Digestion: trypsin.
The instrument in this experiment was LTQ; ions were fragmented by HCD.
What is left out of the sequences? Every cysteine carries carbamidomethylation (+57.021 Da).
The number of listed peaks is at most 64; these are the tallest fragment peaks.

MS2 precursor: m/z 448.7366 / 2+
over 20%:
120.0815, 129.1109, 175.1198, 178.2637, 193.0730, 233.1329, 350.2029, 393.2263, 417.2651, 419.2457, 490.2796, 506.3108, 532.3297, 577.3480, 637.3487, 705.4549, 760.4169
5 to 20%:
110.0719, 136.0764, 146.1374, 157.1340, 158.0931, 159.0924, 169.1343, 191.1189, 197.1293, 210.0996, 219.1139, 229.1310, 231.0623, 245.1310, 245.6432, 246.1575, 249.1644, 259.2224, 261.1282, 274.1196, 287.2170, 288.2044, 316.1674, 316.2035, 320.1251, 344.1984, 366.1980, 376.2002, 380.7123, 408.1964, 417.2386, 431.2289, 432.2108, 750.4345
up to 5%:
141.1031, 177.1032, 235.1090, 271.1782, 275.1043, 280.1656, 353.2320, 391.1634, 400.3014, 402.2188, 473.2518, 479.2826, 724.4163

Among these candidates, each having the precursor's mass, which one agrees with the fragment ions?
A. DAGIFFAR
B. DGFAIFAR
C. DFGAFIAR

DGFAIFAR, choice B. Ion types: b and y; matched: 3 for A, 8 for B and 6 for C.

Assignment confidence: confident
Peak annotations: imm. F (120.0815), y5 (577.3480), y1 (175.1198), y4 (506.3108), y3 (393.2263), b3 (320.1251), y2 (246.1575), y1-NH3 (158.0931), y3-NH3 (376.2002), y2-NH3 (229.1310), y6 (724.4163), b4 (391.1634)